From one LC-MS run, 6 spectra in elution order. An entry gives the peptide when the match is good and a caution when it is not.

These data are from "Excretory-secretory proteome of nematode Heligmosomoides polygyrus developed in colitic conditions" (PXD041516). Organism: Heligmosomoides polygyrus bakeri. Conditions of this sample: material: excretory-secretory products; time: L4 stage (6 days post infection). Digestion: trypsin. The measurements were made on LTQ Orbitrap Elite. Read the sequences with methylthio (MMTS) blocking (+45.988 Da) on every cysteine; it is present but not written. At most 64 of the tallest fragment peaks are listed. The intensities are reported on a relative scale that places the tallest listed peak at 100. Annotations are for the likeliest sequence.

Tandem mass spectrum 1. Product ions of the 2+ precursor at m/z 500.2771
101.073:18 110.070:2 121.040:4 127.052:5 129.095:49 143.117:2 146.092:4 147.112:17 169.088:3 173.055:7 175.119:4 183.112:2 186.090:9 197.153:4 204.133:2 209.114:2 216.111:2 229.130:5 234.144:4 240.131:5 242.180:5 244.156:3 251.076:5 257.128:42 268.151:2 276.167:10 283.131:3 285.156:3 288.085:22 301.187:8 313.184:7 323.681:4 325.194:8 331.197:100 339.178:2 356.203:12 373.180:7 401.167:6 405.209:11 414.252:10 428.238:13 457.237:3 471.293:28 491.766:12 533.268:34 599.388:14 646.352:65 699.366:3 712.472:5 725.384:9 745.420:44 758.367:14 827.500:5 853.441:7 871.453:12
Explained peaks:
147.112	y1 +K
204.133	y2 +G
301.187	y3 +P
758.367	y7
871.453	y8 +L
699.366	b6
853.441	b8 +PG
491.766	precursor-NH3++
Likeliest peptide: KLLDDNPGK - 60%
Measured neutral mass: 998.540 Da

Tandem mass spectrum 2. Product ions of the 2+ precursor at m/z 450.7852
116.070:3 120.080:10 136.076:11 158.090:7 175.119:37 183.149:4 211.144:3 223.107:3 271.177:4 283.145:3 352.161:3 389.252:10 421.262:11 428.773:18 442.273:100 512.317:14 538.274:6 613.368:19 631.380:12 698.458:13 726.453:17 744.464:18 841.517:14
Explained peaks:
175.119	y1 +R
389.252	y3 +TI
631.380	y5 +IE
744.464	y6 +L
512.317	b4
613.368	b5 +T
726.453	b6 +I
271.177	y2-NH3
698.458	a6
442.273	precursor-NH3++
Likeliest peptide: RLIETIR - 90%
Formula: C39H73N13O11
Share of listed intensity explained: 71%
Measured neutral mass: 899.556 Da
Stretches of unproven order: I3-E4

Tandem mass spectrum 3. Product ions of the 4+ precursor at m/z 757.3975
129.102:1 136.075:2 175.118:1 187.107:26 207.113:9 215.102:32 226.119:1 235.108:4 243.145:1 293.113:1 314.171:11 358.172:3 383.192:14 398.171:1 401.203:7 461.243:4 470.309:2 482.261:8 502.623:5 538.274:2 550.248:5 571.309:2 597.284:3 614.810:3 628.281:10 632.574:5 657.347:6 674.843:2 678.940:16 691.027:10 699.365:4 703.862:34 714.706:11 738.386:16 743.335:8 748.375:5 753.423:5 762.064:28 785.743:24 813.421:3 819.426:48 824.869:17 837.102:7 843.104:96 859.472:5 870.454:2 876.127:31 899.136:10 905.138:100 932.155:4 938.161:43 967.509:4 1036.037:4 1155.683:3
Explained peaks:
175.118	y1 +R
470.309	y4 +VVP
502.623	y13+++
859.472	y15++ +PD
967.509	y17++ +SE
1036.037	y18++ +H
691.027	y18+++
714.706	y19+++ +A
738.386	y20+++ +A
762.064	y21+++ +A
785.743	y22+++ +A
819.426	y23+++ +T
843.104	y24+++ +A
876.127	y25+++ +V
905.138	y26+++ +S
938.161	y27+++ +V
215.102	b2 +DV
314.171	b3 +V
401.203	b4 +S
571.309	b6 +VA
383.192	b4-H2O
482.261	b5-H2O
187.107	a2
Likeliest peptide: DVVSVATAAAAHSEPDVVSERPRPDVVPR - 98%
Formula: C129H212N40O44
Share of listed intensity explained: 74%
Measured neutral mass: 3025.561 Da
Stretches of unproven order: D1-V2, S13-E14, P15-D16, V17-D25, V26-P28

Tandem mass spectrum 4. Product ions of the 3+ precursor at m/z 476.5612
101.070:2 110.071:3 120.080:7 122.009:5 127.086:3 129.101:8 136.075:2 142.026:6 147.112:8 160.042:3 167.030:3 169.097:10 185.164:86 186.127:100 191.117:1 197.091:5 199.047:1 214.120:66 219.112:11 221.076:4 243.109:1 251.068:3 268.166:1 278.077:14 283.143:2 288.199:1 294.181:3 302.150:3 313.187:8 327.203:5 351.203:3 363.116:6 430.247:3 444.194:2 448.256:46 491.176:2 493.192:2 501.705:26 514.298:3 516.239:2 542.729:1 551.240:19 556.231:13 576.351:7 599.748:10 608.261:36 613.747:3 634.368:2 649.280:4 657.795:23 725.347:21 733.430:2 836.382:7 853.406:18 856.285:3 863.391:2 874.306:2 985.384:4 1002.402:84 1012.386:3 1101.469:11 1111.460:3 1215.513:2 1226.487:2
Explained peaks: none
Likeliest peptide: no reliable match
Measured neutral mass: 1426.662 Da

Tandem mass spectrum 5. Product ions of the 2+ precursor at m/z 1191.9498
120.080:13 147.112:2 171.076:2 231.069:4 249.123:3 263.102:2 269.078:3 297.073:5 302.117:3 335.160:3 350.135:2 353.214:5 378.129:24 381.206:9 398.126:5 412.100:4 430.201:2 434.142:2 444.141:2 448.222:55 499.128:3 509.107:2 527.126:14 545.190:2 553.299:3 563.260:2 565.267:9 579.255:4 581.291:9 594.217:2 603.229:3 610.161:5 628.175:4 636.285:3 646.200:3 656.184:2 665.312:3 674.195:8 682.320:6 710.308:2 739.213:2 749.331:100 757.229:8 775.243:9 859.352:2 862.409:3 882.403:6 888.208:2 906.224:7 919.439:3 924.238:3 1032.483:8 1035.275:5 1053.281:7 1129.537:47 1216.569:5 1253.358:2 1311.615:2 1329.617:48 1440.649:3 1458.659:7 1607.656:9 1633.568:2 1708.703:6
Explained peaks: none
Likeliest peptide: no reliable match
Measured neutral mass: 2381.885 Da

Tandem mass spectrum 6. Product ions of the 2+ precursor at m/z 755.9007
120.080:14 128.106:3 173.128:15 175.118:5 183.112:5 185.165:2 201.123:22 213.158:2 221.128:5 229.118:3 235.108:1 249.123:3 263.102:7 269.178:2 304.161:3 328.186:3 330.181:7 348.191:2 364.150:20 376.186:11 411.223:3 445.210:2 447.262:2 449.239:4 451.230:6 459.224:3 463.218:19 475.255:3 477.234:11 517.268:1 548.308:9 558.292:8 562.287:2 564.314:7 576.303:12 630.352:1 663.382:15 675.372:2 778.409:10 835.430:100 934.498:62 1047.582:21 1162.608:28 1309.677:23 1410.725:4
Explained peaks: none
Likeliest peptide: unidentified
Measured neutral mass: 1509.787 Da